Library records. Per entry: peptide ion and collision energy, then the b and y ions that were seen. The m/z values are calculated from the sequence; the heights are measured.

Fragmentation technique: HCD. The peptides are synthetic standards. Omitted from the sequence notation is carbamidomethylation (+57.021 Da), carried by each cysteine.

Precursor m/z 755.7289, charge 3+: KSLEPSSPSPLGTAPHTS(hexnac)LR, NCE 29
175.119 50 y(1)
216.134 40 b(2)
329.218 50 b(3)
408.714 20 y(5)++
457.241 340 y(6)++
458.261 500 b(4)
492.759 60 y(7)++
505.761 90 b(10)++
543.283 20 y(8)++
555.314 10 b(5)
562.303 60 b(11)++
571.794 50 y(9)++
578.314 40 y(3)
590.814 60 b(12)++
641.338 100 b(13)++
642.346 40 b(6)
676.856 150 b(14)++
679.362 70 y(4)
729.378 130 b(7)
768.904 100 y(13)++
793.912 80 b(16)++
812.420 40 y(14)++
816.421 50 y(5)
844.436 20 b(17)++
855.936 20 y(15)++
904.463 380 y(16)++
913.474 999 y(6)
968.984 20 y(17)++
984.511 90 y(7)
1069.042 20 y(19)++
1085.559 50 y(8)
1123.599 60 b(11)
1142.580 160 y(9)
1180.621 40 b(12)
1255.664 20 y(10)
1281.668 20 b(13)
1352.717 170 y(11)

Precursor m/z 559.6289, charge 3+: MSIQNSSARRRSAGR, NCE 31
175.119 642 y(1)
219.080 428 b(2)
273.659 571 y(5)++
351.710 500 y(6)++
390.210 357 y(4)
508.795 214 y(9)++
552.311 500 y(10)++
566.288 678 b(10)++
609.332 500 y(11)++
644.339 500 b(11)++
673.361 785 y(12)++
729.903 928 y(13)++
751.884 999 b(14)++
773.419 856 y(14)++

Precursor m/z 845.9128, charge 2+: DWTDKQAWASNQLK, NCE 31
147.113 350 y(1)
260.197 250 y(2)
302.114 679 b(2)
388.255 50 y(3)
403.161 210 b(3)
502.298 110 y(4)
518.188 100 b(4)
587.322 300 y(10)++
589.330 410 y(5)
644.836 170 y(11)++
646.283 70 b(5)
652.289 90 b(11)++
660.367 589 y(6)
695.360 420 y(12)++
716.318 100 b(12)++
772.860 80 b(13)++
774.342 360 b(6)
788.399 579 y(13)++
845.379 310 b(7)
917.484 999 y(8)
1031.458 240 b(8)
1045.542 559 y(9)
1102.495 90 b(9)
1173.637 220 y(10)
1189.527 60 b(10)
1288.664 220 y(11)
1389.712 110 y(12)

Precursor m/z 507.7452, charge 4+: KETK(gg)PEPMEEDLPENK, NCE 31
147.113 60 y(1)
244.129 380 y(4)++
258.145 20 b(2)
261.156 230 y(2)
300.671 30 y(5)++
301.169 30 b(4)++
349.695 20 b(5)++
359.193 50 b(3)
390.198 60 y(3)
414.217 80 b(6)++
422.706 10 y(7)++
462.743 50 b(7)++
487.251 999 y(4)
528.263 80 b(8)++
589.942 30 b(14)+++
592.784 160 b(9)++
600.335 60 y(5)
601.330 200 b(4)
657.306 80 b(10)++
714.819 210 b(11)++
827.426 230 b(6)
844.405 20 y(7)
924.479 10 b(7)
973.447 20 y(8)
1055.519 70 b(8)
1184.562 30 b(9)